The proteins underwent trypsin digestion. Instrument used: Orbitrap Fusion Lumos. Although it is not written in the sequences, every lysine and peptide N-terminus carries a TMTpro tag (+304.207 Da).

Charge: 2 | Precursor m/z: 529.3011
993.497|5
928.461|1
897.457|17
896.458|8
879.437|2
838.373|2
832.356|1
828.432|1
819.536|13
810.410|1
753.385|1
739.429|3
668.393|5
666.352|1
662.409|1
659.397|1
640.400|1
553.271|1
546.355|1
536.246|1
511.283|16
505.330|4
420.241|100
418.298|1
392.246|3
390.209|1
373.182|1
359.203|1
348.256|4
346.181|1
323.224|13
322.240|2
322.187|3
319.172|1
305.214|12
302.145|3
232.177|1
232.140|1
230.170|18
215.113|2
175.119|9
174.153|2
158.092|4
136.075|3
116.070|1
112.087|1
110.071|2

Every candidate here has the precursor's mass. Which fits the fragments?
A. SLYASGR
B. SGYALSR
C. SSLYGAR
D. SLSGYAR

Answer: A, SLYASGR. In terms of matched b and y ions, the counts are 10 for A, 3 for B, 3 for C and 5 for D.

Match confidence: confident
Interpreted peaks:
| m/z | ion |
|---|---|
| 175.119 | y1 +R |
| 232.140 | y2 +G |
| 319.172 | y3 +S |
| 390.209 | y4 +A |
| 553.271 | y5 +Y |
| 666.352 | y6 +L |
| 392.246 | b1 +S |
| 505.330 | b2 +L |
| 668.393 | b3 +Y |
| 739.429 | b4 +A |
| 158.092 | y1-NH3 |
| 215.113 | y2-NH3 |
| 302.145 | y3-NH3 |
| 373.182 | y4-NH3 |
| 536.246 | y5-NH3 |
| 640.400 | a3 |
| 112.087 | immonium R-NH3 |
| 136.075 | immonium Y |
| 305.214 | tag ion |